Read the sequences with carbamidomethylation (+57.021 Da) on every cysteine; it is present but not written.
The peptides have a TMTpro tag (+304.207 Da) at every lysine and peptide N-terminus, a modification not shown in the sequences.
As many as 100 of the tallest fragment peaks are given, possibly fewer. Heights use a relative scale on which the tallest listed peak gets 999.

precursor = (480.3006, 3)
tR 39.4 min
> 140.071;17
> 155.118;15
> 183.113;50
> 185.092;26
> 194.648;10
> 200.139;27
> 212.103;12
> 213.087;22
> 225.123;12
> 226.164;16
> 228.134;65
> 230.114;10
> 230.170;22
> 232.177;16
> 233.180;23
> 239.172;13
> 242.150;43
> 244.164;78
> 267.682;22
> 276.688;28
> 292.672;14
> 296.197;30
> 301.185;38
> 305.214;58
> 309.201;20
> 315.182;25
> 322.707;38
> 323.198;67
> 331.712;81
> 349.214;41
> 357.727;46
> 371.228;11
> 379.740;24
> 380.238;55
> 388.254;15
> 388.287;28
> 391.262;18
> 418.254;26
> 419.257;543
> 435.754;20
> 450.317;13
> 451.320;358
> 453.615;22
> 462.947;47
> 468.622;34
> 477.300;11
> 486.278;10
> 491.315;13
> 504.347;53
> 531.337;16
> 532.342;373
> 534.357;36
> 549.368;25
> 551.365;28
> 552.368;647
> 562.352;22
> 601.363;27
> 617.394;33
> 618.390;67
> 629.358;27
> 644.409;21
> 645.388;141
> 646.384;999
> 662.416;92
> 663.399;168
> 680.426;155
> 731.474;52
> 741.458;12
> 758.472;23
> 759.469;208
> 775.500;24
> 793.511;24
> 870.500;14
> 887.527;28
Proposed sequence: NQVLQTK
Reliability: confident, 98%
Precursor mass error: -0.1 ppm; Intensity explained: 69%; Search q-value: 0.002; Precursor neutral mass: 1437.880 Da; Order not shown by the fragments: Q2-V3
Annotation: internal QV-CO 200.139, internal QT-H2O 212.103, y1^2 226.164, internal QV 228.134, internal QT 230.114, internal LQ 242.150, y2-H2O^2 267.682, y2^2 276.688, intact tag 305.214, y3-H2O^2 331.712, y4-H2O^2 388.254, a1 391.262, b1 419.257, y1 451.320, y2-H2O 534.357, y2 552.368, a3 618.390, b3-NH3 629.358, b3 646.384, y3-H2O 662.416, y3-NH3 663.399, y3 680.426, a4 731.474, b4-H2O 741.458, b4 759.469, y4-H2O 775.500, y4 793.511, b5-NH3 870.500, b5 887.527

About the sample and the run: The sample comes from Mus musculus. Proximity biotinylation with an Arl13b-TurboID knock-in mouse was used to map the proteome of primary cilia in brain and compare it with kidney cilia. Streptavidin-enriched biotinylated proteins from TurboID and control tissues were quantified by multiplexed TMTpro proteomics after high-pH fractionation. Experimental condition: extract: streptavidin-enriched biotinylated proteins; fraction: fraction 9. Digestion of the proteins employed trypsin. Ions fragmented via HCD.